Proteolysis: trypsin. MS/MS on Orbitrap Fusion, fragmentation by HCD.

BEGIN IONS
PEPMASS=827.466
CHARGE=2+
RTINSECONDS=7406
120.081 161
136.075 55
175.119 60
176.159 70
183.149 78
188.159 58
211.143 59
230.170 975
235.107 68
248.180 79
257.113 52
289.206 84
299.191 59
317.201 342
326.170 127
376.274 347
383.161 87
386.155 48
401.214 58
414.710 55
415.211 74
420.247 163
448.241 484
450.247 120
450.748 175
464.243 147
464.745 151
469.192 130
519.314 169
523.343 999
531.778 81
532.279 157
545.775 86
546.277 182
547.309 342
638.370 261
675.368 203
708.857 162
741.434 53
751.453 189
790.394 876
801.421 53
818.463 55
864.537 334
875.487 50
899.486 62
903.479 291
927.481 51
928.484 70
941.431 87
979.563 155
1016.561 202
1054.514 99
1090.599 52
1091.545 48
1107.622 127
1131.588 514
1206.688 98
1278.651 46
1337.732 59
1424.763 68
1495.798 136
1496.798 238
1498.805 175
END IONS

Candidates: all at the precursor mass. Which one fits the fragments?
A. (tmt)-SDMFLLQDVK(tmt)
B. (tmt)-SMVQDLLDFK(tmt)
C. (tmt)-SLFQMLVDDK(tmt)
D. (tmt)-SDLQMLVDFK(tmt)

B = (tmt)-SMVQDLLDFK(tmt). Per candidate, the matched b and y ions number 4 for A, 18 for B, 4 for C and 8 for D.

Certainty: 99%
Explained peaks: 120.081: immonium F | 230.170: cleaved tag | 289.206: a1+ | 317.201: b1+ | 376.274: y1+ | 420.247: a2+ | 448.241: b2+ | 519.314: a3+ | 523.343: y2+ | 547.309: b3+ | 638.370: y3+ | 675.368: b4+ | 751.453: y4+ | 790.394: b5+ | 818.463: parent-H2O++ | 864.537: y5+ | 875.487: a6+ | 903.479: b6+ | 979.563: y6+ | 1016.561: b7+ | 1090.599: y7-NH3+ | 1107.622: y7+ | 1131.588: b8+ | 1206.688: y8+ | 1278.651: b9+ | 1337.732: y9+